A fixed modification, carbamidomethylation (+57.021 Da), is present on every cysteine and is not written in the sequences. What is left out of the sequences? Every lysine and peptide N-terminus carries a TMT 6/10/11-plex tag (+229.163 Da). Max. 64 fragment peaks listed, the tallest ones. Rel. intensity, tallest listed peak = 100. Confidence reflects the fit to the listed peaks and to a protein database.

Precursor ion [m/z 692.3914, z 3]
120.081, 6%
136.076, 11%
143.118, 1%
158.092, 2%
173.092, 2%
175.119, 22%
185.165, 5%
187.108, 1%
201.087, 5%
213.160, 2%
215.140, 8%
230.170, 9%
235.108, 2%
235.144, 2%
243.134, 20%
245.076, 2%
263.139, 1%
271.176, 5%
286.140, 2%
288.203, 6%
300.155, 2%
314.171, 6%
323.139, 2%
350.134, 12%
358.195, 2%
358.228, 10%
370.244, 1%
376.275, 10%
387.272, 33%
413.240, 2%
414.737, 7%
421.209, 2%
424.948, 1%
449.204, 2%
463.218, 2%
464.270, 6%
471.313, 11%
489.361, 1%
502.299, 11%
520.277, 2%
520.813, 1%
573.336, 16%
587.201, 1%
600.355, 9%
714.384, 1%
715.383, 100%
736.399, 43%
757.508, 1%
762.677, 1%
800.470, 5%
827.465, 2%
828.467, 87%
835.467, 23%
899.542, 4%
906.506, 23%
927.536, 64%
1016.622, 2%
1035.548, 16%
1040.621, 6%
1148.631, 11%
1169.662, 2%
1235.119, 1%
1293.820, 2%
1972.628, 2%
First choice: QLEDLVIEAVYADVLR
Est. probability: 0.99
Modifications: only the fixed ones | Elemental formula: C91[13C]4H156N21[15N]O29 | Monoisotopic mass: 2074.1513 Da | Mass error: +0.5 ppm | Matched intensity: 92% | Backbone bonds with an ion: 15 of 15 | Precursor neutral mass: 2074.152 Da
Assignments: imm Y 136.076, y1-17 158.092, internal EA-28 173.092, y1 175.119, internal LV-28 185.165, internal EA 201.087, internal LV 213.160, internal LE-28 215.140, whole tag 230.170, internal YA 235.108, internal VY-28 235.144, internal LE 243.134, internal ED 245.076, internal VY 263.139, y2-17 271.176, internal ADV 286.140, y2 288.203, internal EAV 300.155, internal IEA 314.171, internal YAD 350.134, b1 358.228, y3-17 370.244, y3 387.272, internal VIEA 413.240, internal VYAD 449.204, internal EAVY 463.218, b2 471.313, y4 502.299, y5 573.336, b3 600.355, b4 715.383, y6 736.399, a5 800.470, b5 828.467, y7 835.467, a6 899.542, y8 906.506, b6 927.536, y9 1035.548, b7 1040.621, y10 1148.631, b8 1169.662

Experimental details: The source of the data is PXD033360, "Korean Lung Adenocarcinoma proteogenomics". The biological material was derived from Homo sapiens. Experimental condition: material: lung tissue; clinical group: never-smoker lung adenocarcinoma without EGFR or ALK alteration; extract: tryptic peptides, high-pH reversed-phase fraction, global proteome; fraction: 10. The digestion used trypsin. Instrument = Q Exactive; fragmentation = HCD.